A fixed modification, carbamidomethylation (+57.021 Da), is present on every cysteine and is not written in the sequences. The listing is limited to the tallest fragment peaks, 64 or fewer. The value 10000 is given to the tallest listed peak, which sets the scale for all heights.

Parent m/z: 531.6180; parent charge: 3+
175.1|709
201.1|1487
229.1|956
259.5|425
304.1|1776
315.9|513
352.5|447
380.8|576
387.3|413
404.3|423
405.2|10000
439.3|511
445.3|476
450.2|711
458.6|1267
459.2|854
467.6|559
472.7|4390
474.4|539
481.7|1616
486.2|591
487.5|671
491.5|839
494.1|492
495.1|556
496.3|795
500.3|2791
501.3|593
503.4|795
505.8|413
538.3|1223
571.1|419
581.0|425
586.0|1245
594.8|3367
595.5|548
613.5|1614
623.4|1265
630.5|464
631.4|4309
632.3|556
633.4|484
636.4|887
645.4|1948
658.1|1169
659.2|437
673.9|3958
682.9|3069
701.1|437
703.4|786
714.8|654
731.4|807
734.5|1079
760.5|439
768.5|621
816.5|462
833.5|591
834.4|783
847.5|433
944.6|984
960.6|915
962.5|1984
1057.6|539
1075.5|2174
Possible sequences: {"DLTD(-h2o)YLMKILTER": "70%", "DLT(-h2o)DYLMKILTER": "5%"}
The doubt is over which residue is modified.
Ion assignments (first sequence): y_3 405.2, b_8-H2O 2+ 472.7, y_5 631.4, y_11-H2O 2+ 673.9, b_10 2+ 594.8, y_11 2+ 682.9, y_4-H2O 500.3, b_9 1075.5, b_8 962.5, b_11 2+ 645.4, y_2 304.1, b_8 2+ 481.7, a_2 201.1, y_10-H2O 2+ 623.4, b_10-H2O 2+ 586.0, b_9 2+ 538.3, b_2 229.1, b_11-H2O 2+ 636.4, b_6 703.4, b_7 834.4, y_1 175.1, y_3-H2O 387.3

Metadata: Species in the dataset: Mus musculus and Rattus norvegicus. Sample details: material: brain membrane fraction; treatment: affinity purification with anti-NRX1-3; method: Orbitrap Elite, CID top10. The digesting enzyme was trypsin. These are CID spectra. Fragment masses are of low resolution, good to about 0.5 m/z.